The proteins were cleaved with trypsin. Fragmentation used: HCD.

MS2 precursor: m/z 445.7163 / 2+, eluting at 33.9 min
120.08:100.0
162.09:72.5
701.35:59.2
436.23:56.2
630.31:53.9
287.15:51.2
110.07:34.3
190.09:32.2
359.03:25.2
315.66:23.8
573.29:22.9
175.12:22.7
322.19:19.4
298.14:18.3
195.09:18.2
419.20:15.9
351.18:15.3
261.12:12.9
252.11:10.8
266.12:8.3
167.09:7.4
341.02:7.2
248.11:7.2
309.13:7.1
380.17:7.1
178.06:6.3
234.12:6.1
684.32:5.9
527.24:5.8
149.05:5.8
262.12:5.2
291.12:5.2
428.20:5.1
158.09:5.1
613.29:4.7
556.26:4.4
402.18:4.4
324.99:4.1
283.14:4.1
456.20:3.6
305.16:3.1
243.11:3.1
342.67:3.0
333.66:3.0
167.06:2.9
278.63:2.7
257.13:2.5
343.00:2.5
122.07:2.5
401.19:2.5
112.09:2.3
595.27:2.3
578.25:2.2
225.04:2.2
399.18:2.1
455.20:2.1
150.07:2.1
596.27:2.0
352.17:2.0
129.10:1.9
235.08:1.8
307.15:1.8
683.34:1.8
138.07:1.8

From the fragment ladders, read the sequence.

Precursor m/z = 445.7163, charge = 2+, neutral mass = 889.418 Da.

The y series goes from the C-terminus, and its starting value is water plus a proton (19.018):
y1 175.12: +156.10 = R
y2 322.19: +147.07 = F
y3 436.23: +114.04 = N
y4 573.29: +137.06 = H
y5 630.31: +57.02 = G
y6 701.35: +71.04 = A
MH+ exceeds the last y ion by 189.08, corresponding to F with the terminal +42.01

b series, N-terminal end first, starting from the mass of a proton (1.007):
b1 190.09: +189.08 = F with the terminal +42.01
b2 261.12: +71.03 = A
b4 455.20: +194.08 = a mass that would fit G + H
From the last b ion to the whole peptide (MH+, less water): 417.21 = an unassigned stretch

Assigned peptide [Acetyl]-FAGHNFR, theoretical mass 889.419 Da.

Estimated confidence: 99%
Peak identities:
y1 175.12
y2 322.19
y3 436.23
y4 573.29
y4(2+) 287.15
y5 630.31
y5(2+) 315.66
y6 701.35
y6(2+) 351.18
b1 190.09
b2 261.12
b4 455.20
y1-17 158.09
y2-17 305.16
y3-17 419.20
y4-17 556.26
y4-17(2+) 278.63
y5-17 613.29
y5-17(2+) 307.15
y6-17 684.32
y6-17(2+) 342.67
b2-18 243.11
a1 162.09
internal GH-28 167.09
internal GH 195.09
internal NF-28 234.12
internal HN 252.11
internal NF 262.12
internal AGH 266.12
internal GHN 309.13
internal AGHN 380.17
internal HNF 399.18
internal GHNF 456.20
imm H 110.07
imm R-17 112.09
imm F 120.08